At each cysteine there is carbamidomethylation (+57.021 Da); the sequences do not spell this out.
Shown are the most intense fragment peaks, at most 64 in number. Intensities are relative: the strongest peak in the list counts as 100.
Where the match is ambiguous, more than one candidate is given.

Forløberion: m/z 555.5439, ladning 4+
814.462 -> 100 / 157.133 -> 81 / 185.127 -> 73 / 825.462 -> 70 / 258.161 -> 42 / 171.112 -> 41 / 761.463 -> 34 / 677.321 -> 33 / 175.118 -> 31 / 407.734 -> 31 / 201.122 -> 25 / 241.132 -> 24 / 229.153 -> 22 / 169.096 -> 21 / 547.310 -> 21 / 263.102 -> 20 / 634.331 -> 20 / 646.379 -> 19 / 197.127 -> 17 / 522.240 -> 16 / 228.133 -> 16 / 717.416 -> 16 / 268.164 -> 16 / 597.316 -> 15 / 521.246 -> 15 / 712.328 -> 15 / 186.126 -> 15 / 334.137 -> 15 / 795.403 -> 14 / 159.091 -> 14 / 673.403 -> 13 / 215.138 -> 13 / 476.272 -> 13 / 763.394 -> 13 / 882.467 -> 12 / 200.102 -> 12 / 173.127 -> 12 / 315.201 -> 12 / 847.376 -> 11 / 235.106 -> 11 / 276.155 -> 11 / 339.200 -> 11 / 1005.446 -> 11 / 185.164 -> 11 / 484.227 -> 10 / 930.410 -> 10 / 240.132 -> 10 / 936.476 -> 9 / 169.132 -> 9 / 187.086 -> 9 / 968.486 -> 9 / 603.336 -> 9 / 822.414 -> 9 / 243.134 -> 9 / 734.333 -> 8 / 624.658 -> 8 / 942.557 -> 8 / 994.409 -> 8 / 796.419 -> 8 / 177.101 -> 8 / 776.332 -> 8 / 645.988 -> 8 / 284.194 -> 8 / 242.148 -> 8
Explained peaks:
| m/z | ion |
|---|---|
| 276.155 | y2 +EK |
| 476.272 | y4 +SL |
| 547.310 | y5 +A |
| 646.379 | y6 +V |
| 717.416 | y7 +A |
| 814.462 | y8 +P |
| 407.734 | y8++ |
| 942.557 | y9 +K |
| 795.403 | y14++ |
| 968.486 | y18++ |
| 645.988 | y18+++ |
| 185.127 | b2 +LA |
| 284.194 | b3 +V |
| 157.133 | a2 |
| 200.102 | internal-AGA |
| 228.133 | internal-VAG |
| 242.148 | internal-AVA |
| 268.164 | internal-PAV |
| 339.200 | internal-PAVA |
Best hit: LAVAGAFHTDFM[+15.9949]KPAVASLEK
Certainty: high, 99%
PTMs: oxidation on M12 | Elemental formula: C101H159N25O29S | Mass error: +0.4 ppm | Explained intensity: 39% | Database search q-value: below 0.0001 | Observed mass: 2218.146 Da | Order not shown by the fragments: L1-A2, A4-F7, H8-M12, S18-L19, E20-K21

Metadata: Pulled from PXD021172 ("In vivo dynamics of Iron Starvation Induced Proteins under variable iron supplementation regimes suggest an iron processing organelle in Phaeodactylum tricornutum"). The sample was sourced from Phaeodactylum tricornutum. The study follows the in vivo localisation of fluorescently tagged iron starvation induced proteins in the diatom Phaeodactylum tricornutum under different iron sources and iron status. A global proteomic analysis compared iron-deficient cells with iron-deficient cells exposed to the siderophore-analogue gallium-desferrichrome (Ga(III)-DFCH) to identify cellular responses to siderophores. The protease used was trypsin. What were the spectra measured on? Q Exactive Plus.